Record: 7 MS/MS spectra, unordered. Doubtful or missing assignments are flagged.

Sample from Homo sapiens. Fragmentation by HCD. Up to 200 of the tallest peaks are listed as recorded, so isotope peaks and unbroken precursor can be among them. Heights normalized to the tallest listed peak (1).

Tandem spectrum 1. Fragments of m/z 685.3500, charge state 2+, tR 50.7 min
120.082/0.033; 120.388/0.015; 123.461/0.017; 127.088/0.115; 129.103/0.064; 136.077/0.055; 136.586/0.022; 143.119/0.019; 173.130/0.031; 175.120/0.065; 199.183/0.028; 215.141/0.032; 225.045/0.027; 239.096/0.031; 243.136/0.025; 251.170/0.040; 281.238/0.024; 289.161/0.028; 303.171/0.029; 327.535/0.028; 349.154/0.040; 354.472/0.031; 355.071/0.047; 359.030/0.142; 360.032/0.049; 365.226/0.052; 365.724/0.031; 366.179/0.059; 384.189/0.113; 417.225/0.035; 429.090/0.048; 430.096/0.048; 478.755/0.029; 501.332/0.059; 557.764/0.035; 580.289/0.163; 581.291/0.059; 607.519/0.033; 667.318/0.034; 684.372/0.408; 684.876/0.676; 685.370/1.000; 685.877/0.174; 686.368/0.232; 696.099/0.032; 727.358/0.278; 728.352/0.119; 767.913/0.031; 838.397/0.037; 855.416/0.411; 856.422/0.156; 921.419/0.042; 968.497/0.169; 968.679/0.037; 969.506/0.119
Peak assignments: 175.120 y1 +R | 289.161 y2 +N | 417.225 y3 +Q | 580.289 y4 +Y | 727.358 y5 +F | 855.416 y6 +Q | 968.497 y7 +L | 838.397 y6-17 | 384.189 b3-18 | 120.082 imm(F) | 136.077 imm(Y) | 581.291 y4 M+1 | 856.422 y6 M+1 | 969.506 y7 M+1
Assignment: [+43.0058]-ETKLQFYQNR (confident)
Calculated monoisotopic mass: 1368.6786 Da
Measured neutral mass: 1368.685 Da

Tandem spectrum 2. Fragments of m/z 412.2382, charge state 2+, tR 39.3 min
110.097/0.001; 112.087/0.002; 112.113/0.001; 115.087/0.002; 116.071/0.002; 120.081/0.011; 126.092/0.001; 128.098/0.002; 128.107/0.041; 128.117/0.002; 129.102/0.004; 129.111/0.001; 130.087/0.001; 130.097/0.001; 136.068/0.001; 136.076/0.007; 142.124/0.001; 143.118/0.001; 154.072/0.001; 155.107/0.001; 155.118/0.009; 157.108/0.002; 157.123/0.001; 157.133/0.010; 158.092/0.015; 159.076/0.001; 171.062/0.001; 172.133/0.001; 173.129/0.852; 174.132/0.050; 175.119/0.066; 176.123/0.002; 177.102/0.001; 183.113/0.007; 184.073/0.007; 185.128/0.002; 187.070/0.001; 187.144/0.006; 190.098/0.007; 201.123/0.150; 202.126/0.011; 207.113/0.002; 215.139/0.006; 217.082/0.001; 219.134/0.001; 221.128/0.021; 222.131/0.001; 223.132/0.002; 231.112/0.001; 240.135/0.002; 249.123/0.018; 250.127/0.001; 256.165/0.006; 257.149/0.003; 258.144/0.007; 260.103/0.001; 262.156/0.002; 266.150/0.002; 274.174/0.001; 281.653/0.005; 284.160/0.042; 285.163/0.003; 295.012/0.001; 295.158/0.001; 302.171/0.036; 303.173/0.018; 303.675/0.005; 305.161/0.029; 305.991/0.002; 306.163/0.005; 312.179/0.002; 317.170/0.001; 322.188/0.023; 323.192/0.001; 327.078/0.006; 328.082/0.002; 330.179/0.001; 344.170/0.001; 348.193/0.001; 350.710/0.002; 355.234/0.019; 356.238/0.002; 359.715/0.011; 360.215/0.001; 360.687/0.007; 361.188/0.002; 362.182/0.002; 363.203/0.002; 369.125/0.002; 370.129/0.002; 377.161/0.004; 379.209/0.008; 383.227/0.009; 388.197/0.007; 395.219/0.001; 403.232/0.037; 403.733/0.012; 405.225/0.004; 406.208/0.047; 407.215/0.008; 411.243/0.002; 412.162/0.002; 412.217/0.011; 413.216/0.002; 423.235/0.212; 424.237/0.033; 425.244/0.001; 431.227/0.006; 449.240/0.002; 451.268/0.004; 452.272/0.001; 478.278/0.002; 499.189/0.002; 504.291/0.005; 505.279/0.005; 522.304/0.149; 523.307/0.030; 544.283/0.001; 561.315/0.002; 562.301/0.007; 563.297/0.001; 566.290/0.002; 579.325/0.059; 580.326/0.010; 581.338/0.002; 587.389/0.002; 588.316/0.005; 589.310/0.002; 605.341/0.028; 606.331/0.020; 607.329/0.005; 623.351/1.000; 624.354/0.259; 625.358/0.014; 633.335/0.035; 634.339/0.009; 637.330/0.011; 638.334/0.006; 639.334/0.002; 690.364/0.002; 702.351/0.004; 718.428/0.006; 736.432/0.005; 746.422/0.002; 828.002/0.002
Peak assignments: 175.119 y1 +R | 322.188 y2 +F | 423.235 y3 +T | 522.304 y4 +V | 623.351 y5 +T | 312.179 y5(2+) | 736.432 y6 +I | 201.123 b2 +SI | 302.171 b3 +T | 157.108 y1-18 | 158.092 y1-17 | 305.161 y2-17 | 405.225 y3-18 | 406.208 y3-17 | 504.291 y4-18 | 505.279 y4-17 | 605.341 y5-18 | 606.331 y5-17 | 718.428 y6-18 | 359.715 y6-18(2+) | 183.113 b2-18 | 284.160 b3-18 | 383.227 b4-18 | 173.129 a2 | 274.174 a3 | 403.232 precursor-18(2+) | 187.144 int IT-28 | 215.139 int IT | 221.128 int TF-28 | 231.112 int TF-18 | 249.123 int TF | 330.179 int VTF-18 | 348.193 int VTF | 449.240 int TVTF | 112.087 imm(R-17) | 120.081 imm(F) | 174.132 a2 M+1 | 176.123 y1 M+1 | 202.126 b2 M+1 | 222.131 int TF-28 M+1 | 250.127 int TF M+1 | 285.163 b3-18 M+1 | 306.163 y2-17 M+1 | 323.192 y2 M+1 | 360.215 y6-18(2+) M+1 | 403.733 precursor-18(2+) M+1 | 407.215 y3-17 M+1 | 424.237 y3 M+1 | 425.244 y3 M+2 | 523.307 y4 M+1 | 607.329 y5-17 M+1 | 624.354 y5 M+1 | 625.358 y5 M+2
Assignment: SITVTFR (confident)
Calculated monoisotopic mass: 822.4600 Da
Measured neutral mass: 822.462 Da

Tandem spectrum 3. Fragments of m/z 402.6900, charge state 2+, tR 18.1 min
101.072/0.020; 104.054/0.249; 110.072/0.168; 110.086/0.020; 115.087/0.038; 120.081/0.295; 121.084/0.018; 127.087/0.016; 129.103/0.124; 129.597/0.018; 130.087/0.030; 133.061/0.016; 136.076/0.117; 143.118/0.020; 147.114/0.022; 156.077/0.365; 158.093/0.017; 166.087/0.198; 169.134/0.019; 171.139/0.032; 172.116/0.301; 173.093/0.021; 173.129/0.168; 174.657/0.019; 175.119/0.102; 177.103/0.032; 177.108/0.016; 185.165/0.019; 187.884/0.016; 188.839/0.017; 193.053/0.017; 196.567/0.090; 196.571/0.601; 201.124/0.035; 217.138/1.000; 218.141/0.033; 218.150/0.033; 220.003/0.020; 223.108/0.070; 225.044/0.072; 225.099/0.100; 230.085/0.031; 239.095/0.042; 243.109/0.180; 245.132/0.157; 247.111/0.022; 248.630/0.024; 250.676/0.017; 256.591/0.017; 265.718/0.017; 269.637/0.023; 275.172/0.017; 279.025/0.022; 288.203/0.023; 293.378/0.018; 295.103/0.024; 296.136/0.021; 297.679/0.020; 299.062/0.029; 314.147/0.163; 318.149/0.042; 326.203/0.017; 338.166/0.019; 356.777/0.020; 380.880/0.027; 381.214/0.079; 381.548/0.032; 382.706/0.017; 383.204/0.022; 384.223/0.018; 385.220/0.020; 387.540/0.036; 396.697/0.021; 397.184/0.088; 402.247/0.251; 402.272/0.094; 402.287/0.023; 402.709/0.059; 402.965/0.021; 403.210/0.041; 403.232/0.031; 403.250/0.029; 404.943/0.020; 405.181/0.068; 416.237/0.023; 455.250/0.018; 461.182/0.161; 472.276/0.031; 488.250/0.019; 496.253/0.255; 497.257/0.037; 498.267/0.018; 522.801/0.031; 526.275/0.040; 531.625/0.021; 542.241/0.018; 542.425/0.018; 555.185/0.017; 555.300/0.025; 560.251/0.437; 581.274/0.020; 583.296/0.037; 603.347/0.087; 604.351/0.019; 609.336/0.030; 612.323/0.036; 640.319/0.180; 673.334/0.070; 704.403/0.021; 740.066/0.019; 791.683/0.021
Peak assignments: 156.077 y1 +H | 243.109 y2 +S | 314.147 y3 +A | 461.182 y4 +M[+15.9949] | 560.251 y5 +V | 673.334 y6 +I | 245.132 b2 +MI | 225.099 y2-18 | 296.136 y3-18 | 397.184 y4-64 | 496.253 y5-64 | 542.241 y5-18 | 609.336 y6-64 | 217.138 a2 | 247.111 int VM[+15.9949] | 318.149 int VM[+15.9949]A | 405.181 int VM[+15.9949]AS | 104.054 imm(M) | 110.072 imm(H) | 218.141 a2 M+1 | 497.257 y5-64 M+1
Assignment: MIVM[+15.9949]ASH (probable)
Calculated monoisotopic mass: 803.3670 Da
Measured neutral mass: 803.365 Da

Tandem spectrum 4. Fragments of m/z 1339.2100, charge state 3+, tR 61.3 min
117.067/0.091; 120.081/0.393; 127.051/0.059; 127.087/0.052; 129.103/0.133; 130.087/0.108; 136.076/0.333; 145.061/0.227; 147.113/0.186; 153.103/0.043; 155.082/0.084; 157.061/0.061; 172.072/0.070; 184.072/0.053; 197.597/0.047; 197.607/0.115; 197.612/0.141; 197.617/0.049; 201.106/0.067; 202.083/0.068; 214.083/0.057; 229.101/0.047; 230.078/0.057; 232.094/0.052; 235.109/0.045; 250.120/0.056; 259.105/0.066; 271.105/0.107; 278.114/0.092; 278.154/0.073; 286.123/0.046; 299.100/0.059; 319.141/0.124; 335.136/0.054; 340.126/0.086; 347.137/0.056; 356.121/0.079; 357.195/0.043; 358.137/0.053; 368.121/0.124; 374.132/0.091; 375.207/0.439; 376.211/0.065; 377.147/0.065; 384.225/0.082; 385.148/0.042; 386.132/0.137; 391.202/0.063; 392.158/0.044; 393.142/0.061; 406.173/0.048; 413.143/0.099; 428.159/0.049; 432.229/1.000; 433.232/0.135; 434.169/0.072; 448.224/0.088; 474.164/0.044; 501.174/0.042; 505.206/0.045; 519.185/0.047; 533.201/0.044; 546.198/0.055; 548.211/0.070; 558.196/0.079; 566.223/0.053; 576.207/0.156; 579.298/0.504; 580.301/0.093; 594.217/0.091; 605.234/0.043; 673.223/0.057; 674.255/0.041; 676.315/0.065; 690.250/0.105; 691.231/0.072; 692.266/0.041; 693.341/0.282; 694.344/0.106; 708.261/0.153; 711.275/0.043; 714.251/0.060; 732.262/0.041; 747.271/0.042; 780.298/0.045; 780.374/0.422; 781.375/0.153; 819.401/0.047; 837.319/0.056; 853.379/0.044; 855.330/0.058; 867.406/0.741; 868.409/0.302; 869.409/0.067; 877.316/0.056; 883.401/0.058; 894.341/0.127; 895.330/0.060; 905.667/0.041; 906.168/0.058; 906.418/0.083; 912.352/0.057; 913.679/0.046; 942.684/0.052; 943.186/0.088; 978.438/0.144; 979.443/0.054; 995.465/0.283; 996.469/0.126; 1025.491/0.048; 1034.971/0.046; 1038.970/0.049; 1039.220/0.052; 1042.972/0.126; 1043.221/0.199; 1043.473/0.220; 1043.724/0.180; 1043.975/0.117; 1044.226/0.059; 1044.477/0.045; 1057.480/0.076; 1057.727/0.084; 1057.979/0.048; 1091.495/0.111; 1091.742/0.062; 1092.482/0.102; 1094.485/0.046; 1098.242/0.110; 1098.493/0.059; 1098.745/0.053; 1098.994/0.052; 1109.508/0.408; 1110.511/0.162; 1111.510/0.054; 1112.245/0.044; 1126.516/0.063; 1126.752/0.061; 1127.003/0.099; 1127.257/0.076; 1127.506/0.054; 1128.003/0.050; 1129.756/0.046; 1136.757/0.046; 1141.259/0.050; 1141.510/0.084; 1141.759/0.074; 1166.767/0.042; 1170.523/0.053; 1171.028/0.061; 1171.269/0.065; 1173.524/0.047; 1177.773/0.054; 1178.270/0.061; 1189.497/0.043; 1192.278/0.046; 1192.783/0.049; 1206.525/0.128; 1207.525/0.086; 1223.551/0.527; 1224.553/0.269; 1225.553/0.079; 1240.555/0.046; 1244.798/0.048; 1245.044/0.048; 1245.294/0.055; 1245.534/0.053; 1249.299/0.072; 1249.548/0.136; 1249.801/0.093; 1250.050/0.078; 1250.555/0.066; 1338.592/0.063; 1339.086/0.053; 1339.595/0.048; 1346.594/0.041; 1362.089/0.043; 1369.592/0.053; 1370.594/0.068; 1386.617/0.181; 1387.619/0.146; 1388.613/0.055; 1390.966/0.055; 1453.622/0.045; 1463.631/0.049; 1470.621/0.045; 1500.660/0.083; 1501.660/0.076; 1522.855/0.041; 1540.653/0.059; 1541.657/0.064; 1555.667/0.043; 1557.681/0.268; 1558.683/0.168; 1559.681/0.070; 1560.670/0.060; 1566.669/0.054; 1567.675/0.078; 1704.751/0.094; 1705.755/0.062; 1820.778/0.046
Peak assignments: 147.113 y1 +K | 278.154 y2 +M | 375.207 y3 +P | 432.229 y4 +G | 579.298 y5 +F | 693.341 y6 +N | 780.374 y7 +S | 867.406 y8 +S | 995.465 y9 +Q | 1109.508 y10 +N | 1223.551 y11 +N | 1386.617 y12 +Y | 1500.660 y13 +N | 1557.681 y14 +G | 1704.751 y15 +F | 202.083 b3 +GGS | 259.105 b4 +G | 374.132 b5 +D | 594.217 b7 +GY | 708.261 b8 +N | 912.352 b10 +GF | 129.103 y1-18 | 130.087 y1-17 | 357.195 y3-18 | 676.315 y6-17 | 978.438 y9-17 | 1091.495 y10-18 | 1092.482 y10-17 | 1206.525 y11-17 | 1369.592 y12-17 | 1540.653 y14-17 | 184.072 b3-18 | 356.121 b5-18 | 413.143 b6-18 | 576.207 b7-18 | 690.250 b8-18 | 691.231 b8-17 | 747.271 b9-18 | 894.341 b10-18 | 895.330 b10-17 | 566.223 a7 | 117.067 int GS-28 | 127.051 int GS-18 | 127.087 int GP-28 | 145.061 int GS | 155.082 int GP | 172.072 int NG | 201.106 int PM-28 | 229.101 int PM | 230.078 int ND | 250.120 int YN-28 | 278.114 int YN | 286.123 int GPM | 319.141 int NGF | 335.136 int GYN | 377.147 int NDF | 392.158 int NYN | 393.142 int YND | 406.173 int GSNF | 434.169 int FGND | 120.081 imm(F) | 136.076 imm(Y) | 376.211 y3 M+1 | 433.232 y4 M+1 | 580.301 y5 M+1 | 694.344 y6 M+1 | 781.375 y7 M+1 | 868.409 y8 M+1 | 869.409 y8 M+2 | 979.443 y9-17 M+1 | 996.469 y9 M+1 | 1110.511 y10 M+1 | 1111.510 y10 M+2 | 1207.525 y11-17 M+1 | 1224.553 y11 M+1 | 1225.553 y11 M+2 | 1370.594 y12-17 M+1 | 1387.619 y12 M+1 | 1388.613 y12 M+2 | 1501.660 y13 M+1 | 1541.657 y14-17 M+1 | 1558.683 y14 M+1 | 1559.681 y14 M+2 | 1705.755 y15 M+1
Assignment: GGSGDGYNGFGNDGSNFGGGGSYNDFGNYNNQSSNFGPMK isolated at M+1 (likely) or GGSGDGYNGFGNDGSNFGGGGSYN[+0.9840]DFGNYNNQSSNFGPMK (unlikely)
Measured neutral mass: 4014.608 Da (M+1 peak)

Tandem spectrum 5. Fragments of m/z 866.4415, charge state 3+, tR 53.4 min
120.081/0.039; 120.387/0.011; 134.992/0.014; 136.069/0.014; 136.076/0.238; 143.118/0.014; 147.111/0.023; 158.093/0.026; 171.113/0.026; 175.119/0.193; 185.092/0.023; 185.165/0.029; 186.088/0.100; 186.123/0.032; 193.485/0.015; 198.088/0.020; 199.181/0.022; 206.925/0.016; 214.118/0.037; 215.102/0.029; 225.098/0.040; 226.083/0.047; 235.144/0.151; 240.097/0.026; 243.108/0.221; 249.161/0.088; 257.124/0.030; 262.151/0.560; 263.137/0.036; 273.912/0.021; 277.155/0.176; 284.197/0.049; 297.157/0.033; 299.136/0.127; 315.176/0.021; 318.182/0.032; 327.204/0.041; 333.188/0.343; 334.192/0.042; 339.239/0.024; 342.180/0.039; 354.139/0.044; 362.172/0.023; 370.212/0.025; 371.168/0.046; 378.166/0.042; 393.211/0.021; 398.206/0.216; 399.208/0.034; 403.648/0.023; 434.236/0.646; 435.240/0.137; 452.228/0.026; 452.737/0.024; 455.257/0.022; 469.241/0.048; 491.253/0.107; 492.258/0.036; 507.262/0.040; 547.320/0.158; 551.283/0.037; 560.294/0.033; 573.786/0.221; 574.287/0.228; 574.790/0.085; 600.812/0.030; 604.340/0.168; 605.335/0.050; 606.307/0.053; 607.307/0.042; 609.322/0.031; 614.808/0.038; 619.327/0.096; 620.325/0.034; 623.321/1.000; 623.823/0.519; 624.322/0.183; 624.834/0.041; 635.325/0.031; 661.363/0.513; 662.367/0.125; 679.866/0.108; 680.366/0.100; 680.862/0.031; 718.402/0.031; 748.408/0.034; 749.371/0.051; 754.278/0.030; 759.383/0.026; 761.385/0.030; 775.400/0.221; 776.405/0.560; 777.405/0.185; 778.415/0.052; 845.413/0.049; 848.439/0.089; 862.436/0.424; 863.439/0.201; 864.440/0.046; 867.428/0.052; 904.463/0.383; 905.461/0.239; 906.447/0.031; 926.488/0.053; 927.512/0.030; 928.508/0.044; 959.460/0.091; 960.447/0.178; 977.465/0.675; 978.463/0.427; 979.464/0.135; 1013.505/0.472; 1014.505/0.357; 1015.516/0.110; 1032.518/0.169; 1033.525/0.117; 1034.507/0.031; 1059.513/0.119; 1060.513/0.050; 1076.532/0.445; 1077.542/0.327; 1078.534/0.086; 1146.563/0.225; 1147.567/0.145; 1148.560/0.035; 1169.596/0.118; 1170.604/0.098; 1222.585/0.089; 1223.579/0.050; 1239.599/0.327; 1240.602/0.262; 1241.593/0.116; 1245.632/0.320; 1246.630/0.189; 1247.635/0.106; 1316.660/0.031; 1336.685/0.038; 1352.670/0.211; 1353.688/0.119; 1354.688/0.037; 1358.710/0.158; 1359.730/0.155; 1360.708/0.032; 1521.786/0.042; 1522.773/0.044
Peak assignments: 175.119 y1 +R | 262.151 y2 +S | 333.188 y3 +A | 434.236 y4 +T | 547.320 y5 +L | 604.340 y6 +G | 661.363 y7 +G | 775.400 y8 +N | 862.436 y9 +S | 977.465 y10 +D | 1076.532 y11 +V | 1239.599 y12 +Y | 1352.670 y13 +L | 185.092 b2 +[+42.0106]-AA | 299.136 b3 +N | 398.206 b4 +V | 469.241 b5 +A | 606.307 b6 +H | 776.405 b8 +GL | 904.463 b9 +Q | 452.737 b9(2+) | 1032.518 b10 +Q | 1146.563 b11 +N | 573.786 b11(2+) | 1245.632 b12 +V | 623.321 b12(2+) | 1358.710 b13 +L | 679.866 b13(2+) | 1521.786 b14 +Y | 761.385 b14(2+) | 158.093 y1-17 | 315.176 y3-18 | 845.413 y9-17 | 959.460 y10-18 | 960.447 y10-17 | 1059.513 y11-17 | 1222.585 y12-17 | 759.383 b8-17 | 614.808 b12-17(2+) | 370.212 a4 | 748.408 a8 | 143.118 int VA-28 | 171.113 int VA | 186.088 int AN | 186.123 int NV-28 | 214.118 int NV | 215.102 int VD | 235.144 int YV-28 | 243.108 int QN | 249.161 int LY-28 | 257.124 int QQ | 263.137 int YV | 277.155 int LY | 327.204 int NVL | 342.180 int QNV | 371.168 int QQN | 378.166 int YVD | 491.253 int LYVD | 136.076 imm(Y) | 334.192 y3 M+1 | 399.208 b4 M+1 | 435.240 y4 M+1 | 492.258 int LYVD M+1 | 574.287 b11(2+) M+1 | 574.790 b11(2+) M+2 | 607.307 b6 M+1 | 623.823 b12(2+) M+1 | 624.322 b12(2+) M+2 | 662.367 y7 M+1 | 680.366 b13(2+) M+1 | 680.862 b13(2+) M+2 | 777.405 b8 M+1 | 778.415 b8 M+2 | 863.439 y9 M+1 | 864.440 y9 M+2 | 905.461 b9 M+1 | 978.463 y10 M+1 | 979.464 y10 M+2 | 1033.525 b10 M+1 | 1060.513 y11-17 M+1 | 1077.542 y11 M+1 | 1147.567 b11 M+1 | 1223.579 y12-17 M+1 | 1240.602 y12 M+1 | 1246.630 b12 M+1 | 1247.635 b12 M+2
Assignment: [+42.0106]-AANVAHGLQQNVLYVDSNGGLTASR (confident)
Calculated monoisotopic mass: 2596.2994 Da
Measured neutral mass: 2596.303 Da

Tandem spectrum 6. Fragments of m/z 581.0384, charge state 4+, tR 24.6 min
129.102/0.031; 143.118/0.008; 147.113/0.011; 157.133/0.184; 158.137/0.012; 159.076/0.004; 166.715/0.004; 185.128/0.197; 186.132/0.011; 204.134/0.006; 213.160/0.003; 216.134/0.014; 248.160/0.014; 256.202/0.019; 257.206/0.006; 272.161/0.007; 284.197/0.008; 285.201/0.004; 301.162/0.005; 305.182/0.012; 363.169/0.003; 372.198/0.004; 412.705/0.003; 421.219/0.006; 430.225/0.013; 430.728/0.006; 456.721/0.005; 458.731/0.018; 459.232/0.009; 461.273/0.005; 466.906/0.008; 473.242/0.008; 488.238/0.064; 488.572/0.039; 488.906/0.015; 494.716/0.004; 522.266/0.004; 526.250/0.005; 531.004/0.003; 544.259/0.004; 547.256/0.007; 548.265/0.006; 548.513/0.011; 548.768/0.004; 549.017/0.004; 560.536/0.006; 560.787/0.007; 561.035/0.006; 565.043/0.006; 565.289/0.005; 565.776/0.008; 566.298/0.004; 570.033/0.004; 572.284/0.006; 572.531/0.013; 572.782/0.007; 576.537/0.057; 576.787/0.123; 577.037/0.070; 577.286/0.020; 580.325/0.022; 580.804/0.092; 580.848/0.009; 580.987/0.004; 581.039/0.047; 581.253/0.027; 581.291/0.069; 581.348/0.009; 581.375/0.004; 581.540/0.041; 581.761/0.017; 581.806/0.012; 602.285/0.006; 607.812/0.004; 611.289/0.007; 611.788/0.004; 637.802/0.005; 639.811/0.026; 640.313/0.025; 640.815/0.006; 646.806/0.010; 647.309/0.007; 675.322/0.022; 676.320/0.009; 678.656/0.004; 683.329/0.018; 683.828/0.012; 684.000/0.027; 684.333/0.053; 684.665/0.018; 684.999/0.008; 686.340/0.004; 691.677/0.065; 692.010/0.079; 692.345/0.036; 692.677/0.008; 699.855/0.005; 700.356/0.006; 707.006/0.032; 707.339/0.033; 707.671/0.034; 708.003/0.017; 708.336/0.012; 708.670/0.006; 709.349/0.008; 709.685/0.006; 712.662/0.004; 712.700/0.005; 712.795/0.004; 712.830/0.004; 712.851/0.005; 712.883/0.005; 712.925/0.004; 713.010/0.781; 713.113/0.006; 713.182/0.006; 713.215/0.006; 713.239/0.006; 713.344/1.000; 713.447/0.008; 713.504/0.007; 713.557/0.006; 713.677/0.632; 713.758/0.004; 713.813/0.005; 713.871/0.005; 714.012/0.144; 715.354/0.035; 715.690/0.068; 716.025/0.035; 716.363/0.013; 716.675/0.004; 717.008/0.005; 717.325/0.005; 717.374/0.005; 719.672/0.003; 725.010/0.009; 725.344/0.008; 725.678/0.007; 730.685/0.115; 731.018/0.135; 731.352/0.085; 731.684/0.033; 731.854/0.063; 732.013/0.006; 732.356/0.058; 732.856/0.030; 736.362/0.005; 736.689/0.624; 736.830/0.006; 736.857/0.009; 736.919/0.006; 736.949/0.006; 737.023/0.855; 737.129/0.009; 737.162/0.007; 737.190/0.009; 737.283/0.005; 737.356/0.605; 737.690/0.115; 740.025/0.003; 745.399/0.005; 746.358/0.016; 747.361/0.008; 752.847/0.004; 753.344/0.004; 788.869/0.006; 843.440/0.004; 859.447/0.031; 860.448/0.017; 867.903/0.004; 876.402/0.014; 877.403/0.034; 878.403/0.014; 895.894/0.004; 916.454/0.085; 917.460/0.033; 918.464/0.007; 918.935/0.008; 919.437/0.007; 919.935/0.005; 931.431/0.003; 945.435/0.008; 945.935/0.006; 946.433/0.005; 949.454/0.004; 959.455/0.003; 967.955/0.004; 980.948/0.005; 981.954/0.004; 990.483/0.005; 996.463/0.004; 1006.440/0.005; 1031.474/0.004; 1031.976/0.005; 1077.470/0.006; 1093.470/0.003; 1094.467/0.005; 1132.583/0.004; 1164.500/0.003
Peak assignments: 204.134 y2 +KG | 305.182 y3 +T | 461.273 y5 +GV | 916.454 y9 | 458.731 y9(2+) | 639.811 y12(2+) +M[+15.9949]SK | 683.329 y13(2+) +S | 488.238 y14(3+) +P | 788.869 y15(2+) +N | 526.250 y15(3+) | 918.935 y17(2+) +PY | 684.000 y19(3+) +GR | 713.010 y20(3+) +S | 736.689 y21(3+) +A | 185.128 b2 +IA | 272.161 b3 +S | 745.399 b7 | 859.447 b8 +N | 430.225 b8(2+) | 522.266 b10(2+) +PS | 959.455 b18(2+) | 607.812 y12-64(2+) | 421.219 b8-18(2+) | 157.133 a2 | 565.043 precursor-64(4+) | 576.537 precursor-18(4+) | 576.787 precursor-17(4+) | 581.039 precursor(4+) | 159.076 int AS | 216.134 int SK | 301.162 int SGR | 363.169 int M[+15.9949]SK | 372.198 int ASGR | 547.256 int PSM[+15.9949]SK | 158.137 a2 M+1 | 186.132 b2 M+1 | 430.728 b8(2+) M+1 | 459.232 y9(2+) M+1 | 488.572 y14(3+) M+1 | 488.906 y14(3+) M+2 | 565.289 precursor-64(4+) M+1 | 577.037 precursor-17(4+) M+1 | 577.286 precursor-17(4+) M+2 | 581.291 precursor(4+) M+1 | 581.540 precursor(4+) M+2 | 640.313 y12(2+) M+1 | 640.815 y12(2+) M+2 | 683.828 y13(2+) M+1 | 684.333 y19(3+) M+1 | 684.665 y19(3+) M+2 | 684.999 y19(3+) M+3 | 860.448 b8 M+1 | 917.460 y9 M+1 | 918.464 y9 M+2 | 919.437 y17(2+) M+1 | 919.935 y17(2+) M+2
Assignment: IASGRPYNPSM[+15.9949]SKPDGWGVTKG (probable)
Calculated monoisotopic mass: 2320.1270 Da
Measured neutral mass: 2320.124 Da

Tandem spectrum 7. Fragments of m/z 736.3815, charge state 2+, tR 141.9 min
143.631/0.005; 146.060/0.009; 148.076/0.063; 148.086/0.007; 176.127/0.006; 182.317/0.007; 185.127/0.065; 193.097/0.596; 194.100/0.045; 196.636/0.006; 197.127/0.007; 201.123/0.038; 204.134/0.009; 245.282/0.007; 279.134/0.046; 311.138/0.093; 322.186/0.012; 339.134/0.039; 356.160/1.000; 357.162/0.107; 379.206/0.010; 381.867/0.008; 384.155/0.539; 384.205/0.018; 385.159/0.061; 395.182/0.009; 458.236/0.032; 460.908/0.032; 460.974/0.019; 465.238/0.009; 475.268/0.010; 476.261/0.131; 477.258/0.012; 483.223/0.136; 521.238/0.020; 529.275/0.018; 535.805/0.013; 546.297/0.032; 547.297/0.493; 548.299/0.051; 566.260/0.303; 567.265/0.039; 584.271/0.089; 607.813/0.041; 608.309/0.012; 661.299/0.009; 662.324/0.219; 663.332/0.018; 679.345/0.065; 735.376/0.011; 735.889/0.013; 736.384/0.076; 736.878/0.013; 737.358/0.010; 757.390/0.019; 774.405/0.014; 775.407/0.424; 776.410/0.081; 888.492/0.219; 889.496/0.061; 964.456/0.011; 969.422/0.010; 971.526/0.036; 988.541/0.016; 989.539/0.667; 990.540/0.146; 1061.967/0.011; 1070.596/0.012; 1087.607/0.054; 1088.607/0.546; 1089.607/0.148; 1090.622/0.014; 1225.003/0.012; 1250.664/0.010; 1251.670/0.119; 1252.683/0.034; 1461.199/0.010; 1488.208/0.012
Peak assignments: 547.297 y5 | 662.324 y6 +N[+0.9840] | 775.407 y7 +L | 888.492 y8 +I | 989.539 y9 +T | 1088.607 y10 +V | 1251.670 y11 +Y | 384.155 b3 +YGY | 483.223 b4 +V | 584.271 b5 +T | 529.275 y5-18 | 757.390 y7-18 | 379.206 y7-18(2+) | 971.526 y9-18 | 1070.596 y10-18 | 535.805 y10-18(2+) | 566.260 b5-18 | 679.345 b6-18 | 193.097 a2 | 356.160 a3 | 736.384 precursor(2+) | 194.100 a2 M+1 | 357.162 a3 M+1 | 385.159 b3 M+1 | 548.299 y5 M+1 | 567.265 b5-18 M+1 | 663.332 y6 M+1 | 776.410 y7 M+1 | 889.496 y8 M+1 | 990.540 y9 M+1 | 1089.607 y10 M+1 | 1252.683 y11 M+1
Assignment: YGYVTILN[+0.9840]GSDIR (probable)
Calculated monoisotopic mass: 1470.7355 Da
Measured neutral mass: 1470.748 Da